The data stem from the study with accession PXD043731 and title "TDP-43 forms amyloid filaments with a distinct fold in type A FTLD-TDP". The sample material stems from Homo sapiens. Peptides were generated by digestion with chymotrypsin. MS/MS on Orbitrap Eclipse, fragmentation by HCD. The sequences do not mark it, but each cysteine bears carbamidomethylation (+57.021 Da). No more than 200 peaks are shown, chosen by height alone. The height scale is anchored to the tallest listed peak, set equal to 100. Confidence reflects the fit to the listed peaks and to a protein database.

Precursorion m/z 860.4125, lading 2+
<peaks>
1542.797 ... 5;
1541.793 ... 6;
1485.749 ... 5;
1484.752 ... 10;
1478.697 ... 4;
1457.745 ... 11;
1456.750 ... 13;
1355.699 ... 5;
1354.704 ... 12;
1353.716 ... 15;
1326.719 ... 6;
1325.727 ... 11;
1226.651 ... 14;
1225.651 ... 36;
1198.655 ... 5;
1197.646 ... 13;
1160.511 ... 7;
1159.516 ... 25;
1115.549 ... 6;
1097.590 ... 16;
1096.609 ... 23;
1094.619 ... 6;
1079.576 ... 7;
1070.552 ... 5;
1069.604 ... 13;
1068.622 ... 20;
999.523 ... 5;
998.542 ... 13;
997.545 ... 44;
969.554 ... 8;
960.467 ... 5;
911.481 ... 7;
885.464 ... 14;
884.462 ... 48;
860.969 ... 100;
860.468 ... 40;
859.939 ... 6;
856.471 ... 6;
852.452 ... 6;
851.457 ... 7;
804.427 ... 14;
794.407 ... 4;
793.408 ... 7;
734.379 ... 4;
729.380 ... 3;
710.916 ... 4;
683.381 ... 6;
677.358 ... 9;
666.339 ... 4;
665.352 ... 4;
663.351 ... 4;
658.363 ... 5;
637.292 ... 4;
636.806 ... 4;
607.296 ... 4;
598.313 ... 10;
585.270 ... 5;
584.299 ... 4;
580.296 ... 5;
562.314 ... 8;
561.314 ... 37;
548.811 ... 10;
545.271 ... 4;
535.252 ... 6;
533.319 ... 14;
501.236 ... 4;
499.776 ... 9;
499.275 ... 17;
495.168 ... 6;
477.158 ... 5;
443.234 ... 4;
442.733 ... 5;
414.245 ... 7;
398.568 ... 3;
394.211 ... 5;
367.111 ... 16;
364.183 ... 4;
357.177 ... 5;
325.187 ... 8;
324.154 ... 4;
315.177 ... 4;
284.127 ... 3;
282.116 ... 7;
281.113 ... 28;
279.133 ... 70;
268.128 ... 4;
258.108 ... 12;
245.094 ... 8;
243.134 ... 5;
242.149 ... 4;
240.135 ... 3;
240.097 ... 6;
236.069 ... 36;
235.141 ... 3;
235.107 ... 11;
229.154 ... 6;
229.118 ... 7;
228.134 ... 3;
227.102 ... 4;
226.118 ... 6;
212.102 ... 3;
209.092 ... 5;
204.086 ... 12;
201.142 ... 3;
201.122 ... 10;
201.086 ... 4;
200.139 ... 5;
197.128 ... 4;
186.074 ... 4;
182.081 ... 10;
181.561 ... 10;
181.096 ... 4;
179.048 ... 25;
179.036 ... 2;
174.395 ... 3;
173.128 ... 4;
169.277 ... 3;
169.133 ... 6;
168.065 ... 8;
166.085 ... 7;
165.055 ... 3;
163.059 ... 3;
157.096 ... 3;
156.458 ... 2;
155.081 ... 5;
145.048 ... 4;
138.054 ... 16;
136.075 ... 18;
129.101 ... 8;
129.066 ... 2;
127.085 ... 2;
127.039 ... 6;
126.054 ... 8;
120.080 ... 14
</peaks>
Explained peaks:
m/z 179.048: y1 +C
m/z 236.069: y2 +G
m/z 367.111: y3 +M
m/z 495.168: y4 +Q
m/z 1159.516: y10
m/z 315.177: b3 +ASR
m/z 414.245: b4 +V
m/z 561.314: b5 +F
m/z 658.363: b6 +P
m/z 884.462: b8 +PE
m/z 442.733: b8++
m/z 997.545: b9 +I
m/z 499.275: b9++
m/z 1096.609: b10 +V
m/z 548.811: b10++
m/z 1225.651: b11 +E
m/z 1353.716: b12 +Q
m/z 677.358: b12++
m/z 1484.752: b13 +M
m/z 477.158: y4-H2O
m/z 1079.576: b10-NH3
m/z 533.319: a5
m/z 856.471: a8
m/z 969.554: a9
m/z 1068.622: a10
m/z 1325.727: a12
m/z 1456.750: a13
m/z 324.154: int PPE
m/z 357.177: int VEQ
m/z 665.352: int PPEIVE
m/z 120.080: imm. F
m/z 443.234: b8++ iso1
m/z 499.776: b9++ iso1
m/z 562.314: b5 iso1
m/z 885.464: b8 iso1
m/z 998.542: b9 iso1
m/z 1160.511: y10 iso1
m/z 1226.651: b11 iso1
m/z 1326.719: a12 iso1
m/z 1457.745: a13 iso1
m/z 1485.749: b13 iso1
Ranking: {"ASRVFPPEIVEQMGC": "99%"}
Modifications: only the fixed ones
Intensity explained: 43%
Observed mass: 1718.810 Da
Peptide ends: one end was not made by the enzyme
Order not fixed by the main ion series: A1-R3, P7-E8